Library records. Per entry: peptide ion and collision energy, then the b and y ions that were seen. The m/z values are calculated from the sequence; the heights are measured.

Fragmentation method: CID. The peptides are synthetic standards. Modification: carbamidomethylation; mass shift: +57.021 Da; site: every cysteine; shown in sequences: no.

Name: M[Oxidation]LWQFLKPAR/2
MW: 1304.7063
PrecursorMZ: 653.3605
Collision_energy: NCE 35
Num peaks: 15
343.209 999 y3+
447.206 357 b3+
471.304 571 y4+
523.301 856 y8++
566.305 143 b9++
575.265 214 b4+
579.843 214 y9++
584.388 500 y5+
722.333 214 b5+
731.456 500 y6+
835.417 285 b6+
859.515 428 y7+
963.512 71 b7+
1045.594 285 y8+
1131.602 71 b9+

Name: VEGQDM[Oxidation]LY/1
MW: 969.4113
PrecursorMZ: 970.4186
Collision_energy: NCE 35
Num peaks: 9
414.198 50 b4+
442.201 80 y3+
529.225 150 b5+
557.228 90 y4+
676.261 220 b6+
685.286 30 y5+
742.308 490 y6+
789.345 999 b7+
871.350 70 y7+

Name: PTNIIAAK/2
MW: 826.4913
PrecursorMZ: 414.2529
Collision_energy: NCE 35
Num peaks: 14
147.113 80 y1+
199.108 240 b2+
218.150 80 y2+
289.187 160 y3+
313.151 110 b3+
365.727 10 y7++
402.271 250 y4+
426.235 110 b4+
515.355 160 y5+
539.319 70 b5+
610.356 60 b6+
629.398 999 y6+
681.393 60 b7+
730.446 509 y7+

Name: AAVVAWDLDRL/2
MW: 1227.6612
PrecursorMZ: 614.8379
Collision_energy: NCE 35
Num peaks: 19
242.150 60 b3+
288.203 30 y2+
341.218 70 b4+
403.230 60 y3+
412.255 140 b5+
494.267 20 y8++
516.314 60 y4+
543.801 100 y9++
549.291 999 b10++
579.319 30 y10++
598.335 120 b6+
631.341 140 y5+
713.362 40 b7+
817.420 340 y6+
826.446 50 b8+
888.457 230 y7+
941.473 40 b9+
987.526 110 y8+
1097.574 40 b10+

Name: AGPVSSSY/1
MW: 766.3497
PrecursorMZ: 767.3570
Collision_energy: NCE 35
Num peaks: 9
226.119 50 b3+
269.113 50 y2+
325.187 280 b4+
412.219 430 b5+
443.177 150 y4+
499.251 480 b6+
586.283 699 b7+
639.298 999 y6+
696.320 50 y7+

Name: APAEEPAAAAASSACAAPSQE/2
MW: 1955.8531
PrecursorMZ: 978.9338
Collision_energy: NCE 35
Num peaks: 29
363.151 10 y3+
369.177 10 b4+
460.204 649 y4+
498.219 30 b5+
531.241 160 y5+
595.272 10 b6+
602.278 40 y6+
666.309 50 b7+
737.346 80 b8+
762.309 160 y7+
808.384 180 b9+
833.346 80 y8+
879.421 180 b10+
920.378 130 y9+
950.458 230 b11+
1007.410 210 y10+
1037.490 90 b12+
1078.447 170 y11+
1124.522 60 b13+
1149.484 150 y12+
1195.559 190 b14+
1220.521 100 y13+
1291.558 40 y14+
1355.590 70 b15+
1426.627 230 b16+
1459.648 60 y16+
1497.664 999 b17+
1588.691 30 y17+
1681.749 20 b19+

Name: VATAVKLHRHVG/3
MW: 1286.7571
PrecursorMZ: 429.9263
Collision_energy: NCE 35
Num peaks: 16
171.113 90 b2+
175.108 30 y2+
272.160 20 b3+
303.167 20 y5++
342.226 40 b7++
343.198 10 b4+
359.709 30 y6++
410.756 130 b8++
423.756 559 y7++
468.268 20 y4+
473.291 80 y8++
508.809 140 y9++
557.336 30 b10++
559.333 999 y10++
594.852 240 y11++
605.327 10 y5+

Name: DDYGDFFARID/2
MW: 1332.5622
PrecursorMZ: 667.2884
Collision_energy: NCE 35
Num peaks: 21
231.061 30 b2+
247.129 120 y2+
394.124 70 b3+
403.230 320 y3+
451.146 70 b4+
474.267 370 y4+
544.228 999 b9++
552.261 430 y9++
566.173 160 b5+
600.770 460 b10++
609.775 30 y10++
621.336 450 y5+
713.241 240 b6+
768.404 300 y6+
860.310 260 b7+
883.431 120 y7+
931.347 270 b8+
940.452 350 y8+
1087.448 619 b9+
1103.516 50 y9+
1200.532 50 b10+

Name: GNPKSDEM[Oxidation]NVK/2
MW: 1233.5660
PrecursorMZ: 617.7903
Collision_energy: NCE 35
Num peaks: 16
397.219 10 b4+
484.251 40 b5+
495.203 10 b9++
507.260 50 y4+
532.258 999 y9++
544.737 20 b10++
589.280 30 y10++
599.278 110 b6+
636.302 80 y5+
728.321 30 b7+
751.329 60 y6+
838.361 300 y7+
966.456 30 y8+
989.399 20 b9+
1063.509 40 y9+
1088.468 40 b10+

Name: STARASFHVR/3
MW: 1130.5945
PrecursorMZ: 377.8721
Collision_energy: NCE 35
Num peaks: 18
175.119 41 y1+
189.087 41 b2+
206.127 123 y3++
260.124 14 b3+
274.187 164 y2+
279.661 41 y4++
323.177 14 y5++
361.185 14 b7++
411.246 192 y3+
416.225 41 b4+
429.714 82 b8++
436.746 41 y7++
472.265 999 y8++
479.249 14 b9++
522.789 287 y9++
558.315 41 y4+
574.294 68 b6+
721.363 68 b7+

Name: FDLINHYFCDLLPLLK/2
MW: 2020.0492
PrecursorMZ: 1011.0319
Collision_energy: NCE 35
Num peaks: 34
373.281 20 y3+
376.187 40 b3+
470.334 709 y4+
489.271 10 b4+
583.418 80 y5+
603.314 20 b5+
641.349 20 y10++
663.285 40 b10++
696.502 210 y6+
709.879 80 y11++
719.827 50 b11++
740.373 170 b6+
766.900 120 y12++
776.369 90 b12++
811.529 100 y7+
823.442 140 y13++
824.895 70 b13++
879.984 999 y14++
881.437 50 b14++
903.436 230 b7+
937.498 80 y15++
937.979 50 b15++
971.559 160 y8+
1050.504 110 b8+
1118.628 330 y9+
1210.535 70 b9+
1281.691 390 y10+
1325.562 190 b10+
1418.750 220 y11+
1438.646 210 b11+
1532.793 170 y12+
1551.730 849 b12+
1761.867 70 b14+
1874.951 40 b15+

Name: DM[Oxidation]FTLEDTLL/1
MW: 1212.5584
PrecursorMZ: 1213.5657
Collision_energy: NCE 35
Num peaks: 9
511.186 20 b4+
624.270 30 b5+
703.387 10 y6+
753.312 70 b6+
804.435 10 y7+
868.339 60 b7+
951.503 140 y8+
969.387 230 b8+
1082.471 999 b9+